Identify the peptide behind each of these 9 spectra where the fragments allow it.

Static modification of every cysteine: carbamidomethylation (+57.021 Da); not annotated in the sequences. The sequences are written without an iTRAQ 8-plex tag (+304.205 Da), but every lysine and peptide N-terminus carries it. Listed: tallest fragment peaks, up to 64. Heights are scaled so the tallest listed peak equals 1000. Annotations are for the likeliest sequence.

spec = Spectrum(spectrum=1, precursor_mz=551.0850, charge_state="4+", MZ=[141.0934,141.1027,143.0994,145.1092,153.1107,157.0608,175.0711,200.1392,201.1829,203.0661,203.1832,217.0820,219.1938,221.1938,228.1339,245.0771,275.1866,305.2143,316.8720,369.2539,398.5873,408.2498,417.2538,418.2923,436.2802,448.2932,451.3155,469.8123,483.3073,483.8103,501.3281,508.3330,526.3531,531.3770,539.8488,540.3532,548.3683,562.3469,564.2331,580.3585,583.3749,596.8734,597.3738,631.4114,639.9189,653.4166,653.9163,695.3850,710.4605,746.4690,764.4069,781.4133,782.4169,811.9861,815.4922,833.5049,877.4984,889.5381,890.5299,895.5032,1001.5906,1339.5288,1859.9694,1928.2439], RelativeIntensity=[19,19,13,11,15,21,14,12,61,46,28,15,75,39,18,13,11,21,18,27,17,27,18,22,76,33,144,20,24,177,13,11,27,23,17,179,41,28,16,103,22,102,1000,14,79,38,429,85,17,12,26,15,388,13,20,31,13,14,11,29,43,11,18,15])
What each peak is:
451.3155,y1
580.3585,y2
695.3850,y3
782.4169,y4
895.5032,y5
448.2932,b3(2+)
483.8103,b4(2+)
540.3532,b5(2+)
597.3738,b6(2+)
653.9163,b7(2+)
710.4605,b8(2+)
562.3469,y2-H2O
764.4069,y4-H2O
877.4984,y5-H2O
175.0711,int SD-CO
200.1392,int IN-CO
203.0661,int SD
217.0820,int DE-CO
228.1339,int IN
245.0771,int DE
305.2143,tag ion
Best match: KGTAINLISDEK
Confidence: confident
Molecular formula: C76[13C]21H169N24[15N]3O29
Bonds covered: 9 of 11
Order not shown by the fragments: K1-T3

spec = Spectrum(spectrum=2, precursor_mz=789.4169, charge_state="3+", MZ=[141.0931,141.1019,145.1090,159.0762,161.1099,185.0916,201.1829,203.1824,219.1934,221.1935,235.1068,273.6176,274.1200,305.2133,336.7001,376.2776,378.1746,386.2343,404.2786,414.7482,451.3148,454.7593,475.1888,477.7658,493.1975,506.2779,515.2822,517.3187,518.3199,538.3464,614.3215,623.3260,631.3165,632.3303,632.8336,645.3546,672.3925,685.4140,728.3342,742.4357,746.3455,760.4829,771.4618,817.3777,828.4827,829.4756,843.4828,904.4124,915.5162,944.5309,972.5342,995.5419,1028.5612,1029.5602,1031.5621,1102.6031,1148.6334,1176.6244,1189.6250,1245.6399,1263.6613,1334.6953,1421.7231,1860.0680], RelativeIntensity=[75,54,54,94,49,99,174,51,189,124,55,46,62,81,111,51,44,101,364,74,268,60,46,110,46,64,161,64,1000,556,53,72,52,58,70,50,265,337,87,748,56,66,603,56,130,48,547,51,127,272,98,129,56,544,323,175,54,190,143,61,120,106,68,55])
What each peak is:
451.3148,y1
538.3464,y2
685.4140,y3
742.4357,y4
843.4828,y5
944.5309,y6
1031.5621,y7
1102.6031,y8
1189.6250,y9
404.2786,b1
518.3199,b2
672.3925,b4
771.4618,b5
828.4827,b6
915.5162,b7
972.5342,b8
1029.5602,b9
1176.6244,b10
1263.6613,b11
1334.6953,b12
1421.7231,b13
1245.6399,b11-H2O
1148.6334,a10
159.0762,int SA
235.1068,int FS
305.2133,tag ion
829.4756,b6 isotope
Best match: VNPGVGSGGFSASTTGFSK as its M+1 isotope
Confidence: confident
Molecular formula: C90[13C]14H165N27[15N]2O33
Bonds covered: 17 of 18
Order not shown by the fragments: P3-G4

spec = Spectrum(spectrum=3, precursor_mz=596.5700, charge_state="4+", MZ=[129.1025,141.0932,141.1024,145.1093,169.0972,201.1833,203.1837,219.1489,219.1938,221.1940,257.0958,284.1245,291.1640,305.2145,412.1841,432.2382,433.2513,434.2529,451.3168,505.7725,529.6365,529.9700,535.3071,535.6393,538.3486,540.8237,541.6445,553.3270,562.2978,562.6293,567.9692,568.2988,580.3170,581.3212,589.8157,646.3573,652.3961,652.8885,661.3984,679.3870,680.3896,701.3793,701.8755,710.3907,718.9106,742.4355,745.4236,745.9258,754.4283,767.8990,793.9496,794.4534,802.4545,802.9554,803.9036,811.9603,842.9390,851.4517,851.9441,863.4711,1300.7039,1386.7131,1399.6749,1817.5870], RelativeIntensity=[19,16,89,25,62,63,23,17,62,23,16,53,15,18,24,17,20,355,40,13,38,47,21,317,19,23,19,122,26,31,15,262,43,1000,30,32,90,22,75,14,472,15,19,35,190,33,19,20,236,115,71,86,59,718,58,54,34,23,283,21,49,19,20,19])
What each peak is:
451.3168,y1
538.3486,y2
742.4355,y4
589.8157,y7(2+)
646.3573,y8(2+)
710.3907,y9(2+)
767.8990,y10(2+)
851.9441,y12(2+)
568.2988,y12(3+)
434.2529,b1
581.3212,b2
680.3896,b3
540.8237,y7-H3PO4(2+)
661.3984,y9-H3PO4(2+)
701.3793,y9-H2O(2+)
701.8755,y9-NH3(2+)
718.9106,y10-H3PO4(2+)
754.4283,y11-H3PO4(2+)
802.9554,y12-H3PO4(2+)
842.9390,y12-H2O(2+)
553.3270,a2
652.3961,a3
141.1024,int PA-CO
169.0972,int PA
284.1245,int PAD
412.1841,int PADQ
305.2145,tag ion
Best match: EFVPADQIRLS[+79.9663]FGSK as its M+1 isotope
Confidence: confident
Molecular formula: C91[13C]14H169N26[15N]2O32P
Bonds covered: 10 of 14
Order not shown by the fragments: P4-A5, R9-S11, F12-G13

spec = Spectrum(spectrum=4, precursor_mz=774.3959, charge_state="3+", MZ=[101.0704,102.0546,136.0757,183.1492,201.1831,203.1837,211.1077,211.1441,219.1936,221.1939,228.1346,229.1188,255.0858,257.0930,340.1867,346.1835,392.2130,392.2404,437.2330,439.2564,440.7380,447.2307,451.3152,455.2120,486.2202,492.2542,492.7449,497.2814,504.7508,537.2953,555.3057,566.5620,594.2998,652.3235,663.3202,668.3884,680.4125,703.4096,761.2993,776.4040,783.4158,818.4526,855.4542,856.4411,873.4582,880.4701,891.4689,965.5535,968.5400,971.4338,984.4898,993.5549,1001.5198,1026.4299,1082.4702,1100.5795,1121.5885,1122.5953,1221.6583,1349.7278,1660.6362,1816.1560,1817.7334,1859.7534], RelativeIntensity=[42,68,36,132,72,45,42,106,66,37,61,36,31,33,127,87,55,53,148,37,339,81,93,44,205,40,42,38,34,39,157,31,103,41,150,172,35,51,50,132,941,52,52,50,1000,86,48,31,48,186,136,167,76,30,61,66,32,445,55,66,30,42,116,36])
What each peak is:
346.1835,y4
447.2307,y5
594.2998,y6
761.2993,y7
971.4338,y9
486.2202,y9(2+)
392.2404,b1
555.3057,b2
668.3884,b3
783.4158,b4
880.4701,b5
993.5549,b6
1122.5953,b7
1221.6583,b8
1349.7278,b9
663.3202,y7-H3PO4
776.4040,y8-H3PO4
873.4582,y9-H3PO4
437.2330,y9-H3PO4(2+)
1001.5198,y10-H3PO4
1082.4702,y10-NH3
1100.5795,y11-H3PO4
537.2953,b2-H2O
965.5535,a6
183.1492,int PL-CO
211.1441,int PL
228.1346,int VQ
229.1188,int ID
340.1867,int PLE
439.2564,int IDPL
455.2120,int DPLE
101.0704,imm. Q
102.0546,imm. E
136.0757,imm. Y
Best match: SYIDPLEVQPLS[+79.9663]FTGGGR as its M+1 isotope
Confidence: confident
Molecular formula: C94[13C]7H159N25[15N]O34P
Bonds covered: 13 of 17
Order not shown by the fragments: P10-L11, G15-R18

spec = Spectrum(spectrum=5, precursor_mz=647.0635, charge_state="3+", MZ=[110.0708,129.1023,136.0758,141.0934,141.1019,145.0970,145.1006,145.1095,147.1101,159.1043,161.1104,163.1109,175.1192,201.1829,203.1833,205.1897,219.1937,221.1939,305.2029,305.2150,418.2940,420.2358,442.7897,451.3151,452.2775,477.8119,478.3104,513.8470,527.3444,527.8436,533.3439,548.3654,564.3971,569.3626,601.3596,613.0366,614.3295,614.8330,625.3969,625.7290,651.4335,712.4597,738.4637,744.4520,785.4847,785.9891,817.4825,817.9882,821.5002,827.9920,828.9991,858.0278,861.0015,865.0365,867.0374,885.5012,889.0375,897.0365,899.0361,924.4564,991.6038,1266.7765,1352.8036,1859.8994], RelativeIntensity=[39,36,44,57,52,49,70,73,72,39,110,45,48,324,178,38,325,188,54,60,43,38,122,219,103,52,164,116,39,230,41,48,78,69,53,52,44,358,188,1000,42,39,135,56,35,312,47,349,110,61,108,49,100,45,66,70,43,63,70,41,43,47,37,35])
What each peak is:
451.3151,y1
564.3971,y2
651.4335,y3
738.4637,y4
885.5012,y5
744.4520,y8(2+)
452.2775,b1
442.7897,b2(2+)
478.3104,b3(2+)
527.8436,b4(2+)
601.3596,b5(2+)
821.5002,y5-CH4SO
991.6038,y7-CH4SO
712.4597,y8-CH4SO(2+)
625.7290,precursor-CH4SO(3+)
305.2150,tag ion
Best match: FKAVM[+15.9949]SSLK
Confidence: confident
Molecular formula: C67[13C]21H151N20[15N]3O22S
Bonds covered: 8 of 8
Order not shown by the fragments: none

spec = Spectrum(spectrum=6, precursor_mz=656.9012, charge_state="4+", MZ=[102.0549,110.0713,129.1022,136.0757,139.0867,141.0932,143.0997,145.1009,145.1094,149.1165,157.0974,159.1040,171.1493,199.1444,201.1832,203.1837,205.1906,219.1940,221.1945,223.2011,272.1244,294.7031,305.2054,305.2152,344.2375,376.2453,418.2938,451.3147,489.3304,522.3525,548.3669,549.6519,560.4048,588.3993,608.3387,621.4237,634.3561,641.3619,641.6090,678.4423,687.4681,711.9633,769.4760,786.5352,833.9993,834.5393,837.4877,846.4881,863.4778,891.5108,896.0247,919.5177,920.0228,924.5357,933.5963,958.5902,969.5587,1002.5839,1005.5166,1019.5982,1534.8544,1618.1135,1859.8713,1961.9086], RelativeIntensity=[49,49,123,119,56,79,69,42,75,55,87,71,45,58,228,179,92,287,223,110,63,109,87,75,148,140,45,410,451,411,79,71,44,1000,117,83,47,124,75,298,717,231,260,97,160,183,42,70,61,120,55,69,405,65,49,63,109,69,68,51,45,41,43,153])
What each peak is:
451.3147,y1
522.3525,y2
621.4237,y3
678.4423,y4
834.5393,y6
933.5963,y7
711.9633,y9(2+)
769.4760,y10(2+)
833.9993,y11(2+)
891.5108,y12(2+)
920.0228,y13(2+)
969.5587,y14(2+)
376.2453,b1
489.3304,b2
588.3993,b3
687.4681,b4
786.5352,b5
958.5902,b7
846.4881,b11(2+)
896.0247,b12(2+)
924.5357,b13(2+)
1002.5839,b15(2+)
837.4877,b11-H2O(2+)
560.4048,a3
129.1022,int VG-CO
157.0974,int VG
171.1493,int VV-CO
199.1444,int VV
272.1244,int VGD
102.0549,imm. E
305.2152,tag ion
Best match: AIVVVGDEN[+0.9840]GKVGVGVAK
Confidence: probable
Molecular formula: C96[13C]21H202N29[15N]3O34
Bonds covered: 16 of 17
Order not shown by the fragments: G10-K11

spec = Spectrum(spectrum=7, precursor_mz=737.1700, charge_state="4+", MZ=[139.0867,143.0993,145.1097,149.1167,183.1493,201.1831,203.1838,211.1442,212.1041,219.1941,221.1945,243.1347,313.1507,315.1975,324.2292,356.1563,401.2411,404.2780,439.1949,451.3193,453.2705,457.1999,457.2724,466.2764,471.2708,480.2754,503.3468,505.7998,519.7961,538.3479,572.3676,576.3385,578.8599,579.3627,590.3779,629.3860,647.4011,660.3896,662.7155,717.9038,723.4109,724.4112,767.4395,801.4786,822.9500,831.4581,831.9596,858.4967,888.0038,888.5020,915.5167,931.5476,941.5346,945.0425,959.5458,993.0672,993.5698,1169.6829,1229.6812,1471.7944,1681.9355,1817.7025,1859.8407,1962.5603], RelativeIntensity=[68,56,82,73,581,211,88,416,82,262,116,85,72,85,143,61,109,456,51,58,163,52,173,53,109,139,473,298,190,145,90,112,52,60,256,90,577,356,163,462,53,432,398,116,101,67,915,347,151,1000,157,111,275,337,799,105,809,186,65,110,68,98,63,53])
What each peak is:
451.3193,y1
538.3479,y2
724.4112,y4
578.8599,y5(2+)
660.3896,y6(2+)
717.9038,y7(2+)
767.4395,y8(2+)
831.9596,y9(2+)
888.5020,y10(2+)
945.0425,y11(2+)
993.5698,y12(2+)
662.7155,y12(3+)
404.2780,b1
503.3468,b2
590.3779,b3
647.4011,b4
801.4786,b6
858.4967,b7
959.5458,b8
1169.6829,b10
822.9500,y9-H2O(2+)
572.3676,b3-H2O
629.3860,b4-H2O
941.5346,b8-H2O
931.5476,a8
183.1493,int PI-CO
211.1442,int PI
212.1041,int GPG
243.1347,int IE
313.1507,int PGGT
324.2292,int PII
453.2705,int PIIE
579.3627,y5(2+) isotope
Best match: VVSGPGGTPIIEVDYKGESK as its M+1 isotope
Confidence: confident
Molecular formula: C111[13C]21H218N31[15N]3O40
Bonds covered: 17 of 19
Order not shown by the fragments: P5-G6, G17-E18

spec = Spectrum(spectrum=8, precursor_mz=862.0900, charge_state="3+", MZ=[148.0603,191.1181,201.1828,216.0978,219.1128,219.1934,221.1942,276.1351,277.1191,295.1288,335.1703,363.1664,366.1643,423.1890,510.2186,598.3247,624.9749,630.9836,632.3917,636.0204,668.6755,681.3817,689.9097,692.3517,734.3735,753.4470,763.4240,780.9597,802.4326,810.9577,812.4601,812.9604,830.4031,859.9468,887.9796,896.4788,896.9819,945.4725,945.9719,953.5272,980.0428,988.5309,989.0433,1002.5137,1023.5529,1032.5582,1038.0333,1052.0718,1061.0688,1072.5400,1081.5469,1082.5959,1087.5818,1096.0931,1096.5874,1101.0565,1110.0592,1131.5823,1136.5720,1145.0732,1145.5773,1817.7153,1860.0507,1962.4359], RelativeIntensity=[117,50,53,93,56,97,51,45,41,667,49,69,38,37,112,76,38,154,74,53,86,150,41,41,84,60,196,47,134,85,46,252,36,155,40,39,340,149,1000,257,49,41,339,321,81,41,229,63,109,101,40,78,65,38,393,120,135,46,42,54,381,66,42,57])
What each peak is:
148.0603,y1
295.1288,y2
366.1643,y3
423.1890,y4
510.2186,y5
681.3817,b7(2+)
802.4326,b10(2+)
859.9468,b11(2+)
945.9719,b13(2+)
1002.5137,b14(2+)
1038.0333,b15(2+)
1081.5469,b16(2+)
1110.0592,b17(2+)
1145.5773,b18(2+)
277.1191,y2-H2O
632.3917,b7-H3PO4(2+)
753.4470,b10-H3PO4(2+)
810.9577,b11-H3PO4(2+)
896.9819,b13-H3PO4(2+)
953.5272,b14-H3PO4(2+)
989.0433,b15-H3PO4(2+)
1032.5582,b16-H3PO4(2+)
1072.5400,b16-H2O(2+)
1061.0688,b17-H3PO4(2+)
1101.0565,b17-H2O(2+)
1096.5874,b18-H3PO4(2+)
1136.5720,b18-H2O(2+)
191.1181,int AF-CO
216.0978,int ASG
219.1128,int AF
276.1351,int GAF
363.1664,int SGAF
Best match: SLKGS[+79.9663]TVGGQDGDLASGAFE
Confidence: possible
Other contenders: SLKGST[+79.9663]VGGQDGDLASGAFE, unlikely; S[+79.9663]LKGSTVGGQDGDLASGAFE, unlikely
Positional isomers that this scan does not fully resolve.

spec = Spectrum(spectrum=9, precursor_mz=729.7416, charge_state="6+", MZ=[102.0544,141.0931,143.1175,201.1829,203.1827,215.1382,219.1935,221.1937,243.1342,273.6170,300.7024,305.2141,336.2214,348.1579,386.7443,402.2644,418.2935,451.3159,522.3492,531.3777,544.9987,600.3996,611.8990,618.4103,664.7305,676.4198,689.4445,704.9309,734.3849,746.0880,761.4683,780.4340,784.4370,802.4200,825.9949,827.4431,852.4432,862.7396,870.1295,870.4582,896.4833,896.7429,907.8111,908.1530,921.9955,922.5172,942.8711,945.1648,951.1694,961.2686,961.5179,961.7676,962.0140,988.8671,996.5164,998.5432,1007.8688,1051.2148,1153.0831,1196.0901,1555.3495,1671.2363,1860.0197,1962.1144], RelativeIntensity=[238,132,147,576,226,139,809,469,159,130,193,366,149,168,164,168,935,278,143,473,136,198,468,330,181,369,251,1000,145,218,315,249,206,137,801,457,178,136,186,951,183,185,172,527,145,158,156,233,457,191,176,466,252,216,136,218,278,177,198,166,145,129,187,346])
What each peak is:
451.3159,y1
522.3492,y2
780.4340,y4
998.5432,y6
664.7305,y9(3+)
746.0880,y11(3+)
784.4370,y12(3+)
827.4431,y13(3+)
870.4582,y14(3+)
908.1530,y15(3+)
951.1694,y16(3+)
988.8671,y17(3+)
1007.8688,y18(3+)
418.2935,b1
531.3777,b2
618.4103,b3
689.4445,b4
611.8990,b6(2+)
676.4198,b7(2+)
704.9309,b8(2+)
761.4683,b9(2+)
825.9949,b10(2+)
600.3996,b3-H2O
215.1382,int LE-CO
243.1342,int LE
348.1579,int AFE
102.0544,imm. E
305.2141,tag ion
Best match: LISATKEGLEIEEDEDEKKAFEEAK as its M+1 isotope
Confidence: confident
Molecular formula: C158[13C]35H319N44[15N]5O63
Bonds covered: 18 of 24
Order not shown by the fragments: T5-K6, E15-D16, E17-K19, A20-F21

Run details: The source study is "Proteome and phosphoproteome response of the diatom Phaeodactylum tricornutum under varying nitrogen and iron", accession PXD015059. The sample material stems from Phaeodactylum tricornutum. Trypsin digestion, iTRAQ 8-plex labelling, fractionation, IMAC phosphopeptide enrichment for phospho runs, LC-MS/MS on LTQ Orbitrap Velos or Velos Pro. Analysis was carried out on LTQ Orbitrap Velos.